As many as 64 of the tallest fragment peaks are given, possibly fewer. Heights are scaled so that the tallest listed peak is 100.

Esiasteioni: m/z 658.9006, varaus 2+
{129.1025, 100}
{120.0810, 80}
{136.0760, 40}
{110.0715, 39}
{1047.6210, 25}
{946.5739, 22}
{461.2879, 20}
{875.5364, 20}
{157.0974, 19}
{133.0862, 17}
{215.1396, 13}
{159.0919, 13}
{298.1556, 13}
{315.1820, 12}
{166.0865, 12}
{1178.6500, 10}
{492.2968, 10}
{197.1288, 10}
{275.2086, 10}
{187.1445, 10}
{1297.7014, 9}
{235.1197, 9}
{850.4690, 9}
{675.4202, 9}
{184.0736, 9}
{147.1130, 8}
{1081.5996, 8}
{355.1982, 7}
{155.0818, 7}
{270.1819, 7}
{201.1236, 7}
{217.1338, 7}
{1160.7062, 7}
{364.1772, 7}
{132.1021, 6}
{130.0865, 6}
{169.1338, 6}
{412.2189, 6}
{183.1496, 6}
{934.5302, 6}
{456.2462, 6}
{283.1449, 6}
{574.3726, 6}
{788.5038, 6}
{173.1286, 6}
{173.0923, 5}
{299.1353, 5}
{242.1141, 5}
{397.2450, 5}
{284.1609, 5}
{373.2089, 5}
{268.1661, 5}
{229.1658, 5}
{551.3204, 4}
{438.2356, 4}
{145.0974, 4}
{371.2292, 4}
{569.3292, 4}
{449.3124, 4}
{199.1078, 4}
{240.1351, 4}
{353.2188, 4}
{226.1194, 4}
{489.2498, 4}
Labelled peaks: y1 = 147.1130 | y2 = 275.2086 | y3 = 461.2879 | y4 = 574.3726 | y5 = 675.4202 | y6 = 788.5038 | y7 = 875.5364 | y8 = 946.5739 | y9 = 1047.6210 | y10 = 1160.7062 | b2 = 157.0974 | b3 = 270.1819 | b4 = 371.2292 | y1-NH3 = 130.0865 | b4-H2O = 353.2188 | a2 = 129.1025 | LTAS internal = 373.2089 | imm(W) = 159.0919
Putative IDs:
#1 GVLTASLTIWKK | 0.99
Mods: none; Chemical formula: C62H105N15O16; Theoretical neutral mass: 1315.7864 Da; Explained intensity: 38%; Bonds covered: 10 of 11; Protein match: Apoptosis regulator BAX (BAX, Q07812); Residues: 179-190; Organism: Homo sapiens; Observed mass: 1315.787 Da; Residues the ladder does not order: G1-V2

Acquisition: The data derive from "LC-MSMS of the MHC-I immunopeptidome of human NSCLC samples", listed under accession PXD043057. The sample derives from Homo sapiens. Experimental condition: material: lung tumor tissue; clinical group: non-small cell lung carcinoma; extract: MHC class I immunoprecipitation (W6/32), eluted peptides. Sample preparation did not include digestion with a protease. Spectra from orbitrap.